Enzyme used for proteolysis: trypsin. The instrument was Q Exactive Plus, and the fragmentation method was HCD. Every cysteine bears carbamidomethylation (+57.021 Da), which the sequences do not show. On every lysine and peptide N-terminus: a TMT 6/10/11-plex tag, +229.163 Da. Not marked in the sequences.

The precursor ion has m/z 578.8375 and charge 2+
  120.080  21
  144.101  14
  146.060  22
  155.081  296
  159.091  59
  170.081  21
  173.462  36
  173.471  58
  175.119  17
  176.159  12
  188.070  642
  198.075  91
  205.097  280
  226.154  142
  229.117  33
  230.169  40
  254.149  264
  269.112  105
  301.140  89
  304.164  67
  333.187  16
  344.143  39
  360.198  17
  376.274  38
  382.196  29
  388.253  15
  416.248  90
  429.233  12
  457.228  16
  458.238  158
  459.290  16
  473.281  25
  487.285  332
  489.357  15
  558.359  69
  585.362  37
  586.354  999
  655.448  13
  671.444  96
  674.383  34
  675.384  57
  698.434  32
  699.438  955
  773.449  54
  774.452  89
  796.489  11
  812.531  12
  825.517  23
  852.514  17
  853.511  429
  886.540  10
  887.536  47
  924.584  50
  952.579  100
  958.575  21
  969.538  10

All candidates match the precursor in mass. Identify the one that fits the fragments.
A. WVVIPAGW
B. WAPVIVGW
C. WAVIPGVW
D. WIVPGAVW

C fits best.

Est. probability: 99%
Matched peaks: {"586.354": "b3", "699.438": "b4", "853.511": "b6", "487.285": "b2", "155.081": "internal-PG", "205.097": "y1", "254.149": "internal-PGV", "458.238": "y4", "952.579": "b7", "671.444": "a4", "416.248": "b1", "558.359": "a3", "304.164": "y2", "159.091": "imm. W", "924.584": "a7", "230.169": "tag ion", "825.517": "a6", "459.290": "a2", "388.253": "a1", "796.489": "b5"}